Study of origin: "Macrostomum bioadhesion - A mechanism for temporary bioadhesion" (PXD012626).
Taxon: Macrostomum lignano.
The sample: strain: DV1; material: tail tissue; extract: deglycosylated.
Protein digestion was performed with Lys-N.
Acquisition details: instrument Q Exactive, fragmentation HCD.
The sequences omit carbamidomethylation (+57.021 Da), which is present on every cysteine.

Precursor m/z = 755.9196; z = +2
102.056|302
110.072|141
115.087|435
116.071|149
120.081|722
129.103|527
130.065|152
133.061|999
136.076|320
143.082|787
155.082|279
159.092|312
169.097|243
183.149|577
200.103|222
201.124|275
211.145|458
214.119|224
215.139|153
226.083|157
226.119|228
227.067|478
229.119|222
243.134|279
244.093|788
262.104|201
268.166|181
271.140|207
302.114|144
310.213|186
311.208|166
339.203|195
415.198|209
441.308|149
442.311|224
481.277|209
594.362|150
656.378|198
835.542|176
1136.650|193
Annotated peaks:
133.061	y1 +N
262.104	y2 +E
143.082	b2 +AA
214.119	b3 +A
271.140	b4 +G
481.277	b6 +PI
594.362	b7 +I
835.542	b9 +KI
1136.650	b11 +WD
244.093	y2-H2O
115.087	a2
200.103	internal AAG
226.119	internal AGP
268.166	internal GPI
339.203	internal AGPI
415.198	internal IWD
102.056	E immonium
159.092	W immonium
Match: AAAGPIIKIWDLEN
Confidence: secure
Precursor mass error: +3.6 ppm; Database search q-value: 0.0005; Measured neutral mass: 1509.825 Da; Peptide ends: one end was not made by the enzyme; Order not shown by the fragments: P5-I6, K8-I9, W10-D11